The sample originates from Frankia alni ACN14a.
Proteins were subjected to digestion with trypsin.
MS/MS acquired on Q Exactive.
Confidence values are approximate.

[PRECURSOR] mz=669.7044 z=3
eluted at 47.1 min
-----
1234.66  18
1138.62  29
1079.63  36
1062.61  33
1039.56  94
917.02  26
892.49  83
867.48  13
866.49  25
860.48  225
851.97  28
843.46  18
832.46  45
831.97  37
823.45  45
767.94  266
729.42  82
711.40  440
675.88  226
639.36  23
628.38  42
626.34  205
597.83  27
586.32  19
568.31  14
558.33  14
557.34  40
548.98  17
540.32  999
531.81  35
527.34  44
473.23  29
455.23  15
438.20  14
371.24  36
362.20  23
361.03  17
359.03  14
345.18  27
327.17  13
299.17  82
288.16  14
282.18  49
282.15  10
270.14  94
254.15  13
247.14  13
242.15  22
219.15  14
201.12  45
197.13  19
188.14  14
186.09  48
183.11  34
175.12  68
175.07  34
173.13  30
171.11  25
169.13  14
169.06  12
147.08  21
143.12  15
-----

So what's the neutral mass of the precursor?
Taking the proton mass 1.00728 off the m/z and then multiplying by 3 gives 2006.091 Da.

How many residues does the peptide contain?
Residues: 19.

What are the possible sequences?
SSLGQLAVGDPVNLERPVR, probability 99%

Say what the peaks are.
  540.32 y9(2+)
  711.40 y13(2+)
  767.94 y14(2+)
  675.88 y12(2+)
  860.48 y16(2+)
  626.34 y11(2+)
  270.14 b3-18
  299.17 internal LGQ
  175.12 y1
  186.09 internal GQ
  832.46 y15(2+) isotope
  823.45 y15-17(2+)
  527.34 y4
  831.97 y15(2+)
  1079.63 y9
  371.24 y3
  531.81 y9-17(2+)
  175.07 b2
  1062.61 y9-17
  473.23 b5
  851.97 y16-17(2+)
  345.18 b4
  597.83 y10(2+)
  917.02 y17(2+)
  866.49 y7-17
  171.11 internal LG
  242.15 internal QL
  147.08 a2
  197.13 internal PV
  586.32 b6
  1234.66 y11-17
  455.23 b5-18
  143.12 internal LG-28
  568.31 b6-18
  288.16 b3
  169.13 internal PV-28
  327.17 b4-18
Probably mixed in: VTVFYTAPTAIR (2+), giving b2 201.12, y5 557.34, y6 628.38, y7 729.42, y8 892.49, y9 1039.56